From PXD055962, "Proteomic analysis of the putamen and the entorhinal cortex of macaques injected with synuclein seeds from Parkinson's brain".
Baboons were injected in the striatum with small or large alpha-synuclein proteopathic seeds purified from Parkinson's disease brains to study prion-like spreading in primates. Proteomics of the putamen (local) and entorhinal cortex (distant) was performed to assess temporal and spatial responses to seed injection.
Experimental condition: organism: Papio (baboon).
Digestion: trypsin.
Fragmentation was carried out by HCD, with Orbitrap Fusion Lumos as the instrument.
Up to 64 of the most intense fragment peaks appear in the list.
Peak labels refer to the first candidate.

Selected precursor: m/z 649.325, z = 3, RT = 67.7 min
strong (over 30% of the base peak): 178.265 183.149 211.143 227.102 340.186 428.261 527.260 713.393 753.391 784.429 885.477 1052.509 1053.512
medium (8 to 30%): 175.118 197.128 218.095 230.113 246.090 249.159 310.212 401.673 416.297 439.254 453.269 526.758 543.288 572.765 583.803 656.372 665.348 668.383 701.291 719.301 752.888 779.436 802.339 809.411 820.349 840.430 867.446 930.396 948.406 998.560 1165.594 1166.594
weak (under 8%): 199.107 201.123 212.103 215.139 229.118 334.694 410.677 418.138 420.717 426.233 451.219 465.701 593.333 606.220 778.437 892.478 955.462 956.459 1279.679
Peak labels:
- 175.118: y1
- 212.103: internal TAG-H2O
- 218.095: a2
- 230.113: internal TAG
- 246.090: b2
- 418.138: b4
- 428.261: y4
- 543.288: y5
- 606.220: b6
- 656.372: y6
- 701.291: b7-H2O
- 713.393: y7
- 719.301: b7
- 784.429: y8
- 802.339: b8-H2O
- 820.349: b8
- 885.477: y9
- 930.396: b9-H2O
- 948.406: b9
- 998.560: y10
Rank 1: AC(+71.04)GDSTLTQITAGLDPVGR
Confidence in the match: 75%
Not ruled out: -
Neutral mass: 1944.953 Da